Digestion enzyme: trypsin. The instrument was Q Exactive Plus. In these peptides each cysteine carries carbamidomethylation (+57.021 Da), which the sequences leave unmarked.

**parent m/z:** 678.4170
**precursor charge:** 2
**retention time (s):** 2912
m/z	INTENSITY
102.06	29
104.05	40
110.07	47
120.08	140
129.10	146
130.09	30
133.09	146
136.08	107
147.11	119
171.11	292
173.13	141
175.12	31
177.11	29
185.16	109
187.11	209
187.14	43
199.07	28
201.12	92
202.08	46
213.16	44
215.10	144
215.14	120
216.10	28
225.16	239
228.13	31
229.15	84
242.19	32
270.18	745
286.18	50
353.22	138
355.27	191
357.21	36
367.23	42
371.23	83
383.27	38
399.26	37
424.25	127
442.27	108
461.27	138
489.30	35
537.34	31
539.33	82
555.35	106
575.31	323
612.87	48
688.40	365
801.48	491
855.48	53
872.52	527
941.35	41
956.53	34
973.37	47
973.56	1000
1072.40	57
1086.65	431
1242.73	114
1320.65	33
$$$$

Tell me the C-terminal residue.
K (lysine).

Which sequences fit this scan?
IGVITALINSNLK, 99%

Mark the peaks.
y9: 973.56
b3: 270.18
y8: 872.52
y7: 801.48
y10: 1086.65
y6: 688.40
y5: 575.31
b2: 171.11
a4: 355.27
y1-H2O: 129.10
y4: 461.27
IT internal: 215.14
y1: 147.11
y12: 1242.73
VI-CO internal: 185.16
b6: 555.35
GVIT internal: 371.23
ITA internal: 286.18
y12-H2O++: 612.87
NS internal: 202.08
VI internal: 213.16
IT-CO internal: 187.14
b4: 383.27
ITAL internal: 399.26
y3-NH3: 357.21
y9-NH3: 956.53
a3: 242.19
IN internal: 228.13
b6-H2O: 537.34
y1-NH3: 130.09

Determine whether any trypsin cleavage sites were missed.
No.

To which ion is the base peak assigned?
m/z 973.56 represents y9, namely the last 9 residues (TALINSNLK), charge 1+.